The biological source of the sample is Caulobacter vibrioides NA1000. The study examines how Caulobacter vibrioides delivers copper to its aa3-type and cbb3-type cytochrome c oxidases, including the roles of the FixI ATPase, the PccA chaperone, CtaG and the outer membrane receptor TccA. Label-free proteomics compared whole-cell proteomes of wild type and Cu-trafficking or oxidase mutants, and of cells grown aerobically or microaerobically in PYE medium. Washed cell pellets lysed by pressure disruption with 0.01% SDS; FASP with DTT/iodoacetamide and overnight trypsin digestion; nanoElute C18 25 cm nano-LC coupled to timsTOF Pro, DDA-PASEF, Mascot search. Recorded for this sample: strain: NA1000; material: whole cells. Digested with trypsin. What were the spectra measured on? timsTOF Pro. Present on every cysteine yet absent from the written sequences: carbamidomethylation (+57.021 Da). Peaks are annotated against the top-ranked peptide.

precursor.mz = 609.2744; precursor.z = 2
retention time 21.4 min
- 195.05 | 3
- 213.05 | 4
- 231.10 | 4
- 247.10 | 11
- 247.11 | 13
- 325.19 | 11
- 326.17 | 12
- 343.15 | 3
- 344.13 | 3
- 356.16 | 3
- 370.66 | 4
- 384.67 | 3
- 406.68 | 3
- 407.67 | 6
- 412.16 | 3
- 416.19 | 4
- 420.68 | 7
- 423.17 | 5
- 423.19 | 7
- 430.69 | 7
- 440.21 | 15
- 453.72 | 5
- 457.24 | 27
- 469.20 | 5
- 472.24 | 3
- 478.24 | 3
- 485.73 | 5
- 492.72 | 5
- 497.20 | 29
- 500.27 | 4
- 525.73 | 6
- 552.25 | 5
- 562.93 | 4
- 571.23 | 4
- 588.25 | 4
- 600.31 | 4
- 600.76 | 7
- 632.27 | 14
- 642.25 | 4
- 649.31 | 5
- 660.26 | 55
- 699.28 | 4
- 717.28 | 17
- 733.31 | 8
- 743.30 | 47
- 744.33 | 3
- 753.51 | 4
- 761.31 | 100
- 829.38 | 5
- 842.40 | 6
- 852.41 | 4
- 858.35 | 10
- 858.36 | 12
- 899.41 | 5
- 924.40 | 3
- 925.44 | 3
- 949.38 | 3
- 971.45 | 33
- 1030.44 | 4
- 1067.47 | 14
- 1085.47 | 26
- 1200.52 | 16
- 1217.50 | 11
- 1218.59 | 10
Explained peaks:
231.10: b2
247.10: y2
325.19: PLN internal
420.68: b7-H2O 2+
440.21: y4-NH3
457.24: y4
469.20: a4
485.73: y8-NH3 2+
497.20: b4
600.76: parent-NH3 2+
642.25: b5-H2O
660.26: b5
733.31: a6
743.30: b6-H2O
761.31: b6
858.36: b7
971.45: b8
1067.47: b9-H2O
1085.47: b9
Call: TEEHYTPLNN, very high
Modified residues: none
Elemental formula: C52H76N14O20
Precursor error: -1.5 ppm
Matched intensity: 62%
Bonds covered: 7 of 9
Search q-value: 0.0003
Protein match: 2-oxoglutarate dehydrogenase E1 component (sucA, A0A0H3C4B5)
Residues: 677-686
Specificity: one end was not made by the enzyme
Order not shown by the fragments: T1-E2, E3-H4